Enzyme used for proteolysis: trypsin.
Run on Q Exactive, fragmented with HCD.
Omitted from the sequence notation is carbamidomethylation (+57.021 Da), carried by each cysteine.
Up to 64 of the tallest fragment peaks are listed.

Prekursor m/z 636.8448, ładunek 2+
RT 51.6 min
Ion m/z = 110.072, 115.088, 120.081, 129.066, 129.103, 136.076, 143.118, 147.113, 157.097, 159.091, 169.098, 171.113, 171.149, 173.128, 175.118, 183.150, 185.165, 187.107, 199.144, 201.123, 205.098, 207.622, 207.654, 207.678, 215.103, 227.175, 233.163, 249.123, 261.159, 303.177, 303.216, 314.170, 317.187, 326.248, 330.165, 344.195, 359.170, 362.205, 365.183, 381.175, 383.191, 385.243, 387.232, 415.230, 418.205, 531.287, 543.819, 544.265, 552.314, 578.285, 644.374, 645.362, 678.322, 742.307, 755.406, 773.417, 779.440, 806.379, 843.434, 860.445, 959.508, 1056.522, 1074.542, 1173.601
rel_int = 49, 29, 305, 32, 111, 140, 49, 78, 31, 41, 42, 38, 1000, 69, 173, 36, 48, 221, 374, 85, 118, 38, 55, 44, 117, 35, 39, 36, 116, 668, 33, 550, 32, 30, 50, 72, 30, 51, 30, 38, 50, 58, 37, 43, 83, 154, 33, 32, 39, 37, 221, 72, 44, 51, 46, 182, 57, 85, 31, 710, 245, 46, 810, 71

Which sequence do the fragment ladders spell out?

Precursor m/z 636.8448, charge 2+, neutral mass 1271.675 Da.

Reading from the C-terminal end, the y series starts at water plus a proton (19.018):
y1 175.118: +156.100 = R
y? 303.177: +128.059 = a gap, perhaps Q, or A + G
y? 418.205: +115.028 = D
y? 531.287: +113.082 = L/I
y? 644.374: +113.087 = L/I
y? 773.417: +129.043 = E
y? 860.445: +87.028 = S
y? 959.508: +99.063 = V
y? 1074.542: +115.034 = D
y? 1173.601: +99.059 = V
Intact peptide (MH+) less the final y ion: 99.08 = V

b series from the N-terminal end, starting value H+ (1.007):
b2 199.144: +198.137 = a mass that would fit V + V
b3 314.170: +115.026 = D

Together the steps give VVDVSELLD[gap 128.059]R, with each open stretch written as its mass. Mass does not tell L from I, so L stands for either.

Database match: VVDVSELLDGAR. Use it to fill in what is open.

128.059: GA, 128.059 by calculation
Whole peptide: calculated 1271.672 Da, measured 1271.675.

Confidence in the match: 0.99
Assignments: 175.118 = y1, 303.177 = y3, 418.205 = y4, 531.287 = y5, 644.374 = y6, 773.417 = y7, 860.445 = y8, 959.508 = y9, 1074.542 = y10, 1173.601 = y11, 199.144 = b2, 314.170 = b3, 755.406 = y7-18, 1056.522 = y10-18, 171.149 = a2, 129.066 = GA internal, 169.098 = VS-18 internal, 187.107 = VS internal, 215.103 = VD internal, 227.175 = LL internal, 330.165 = SEL internal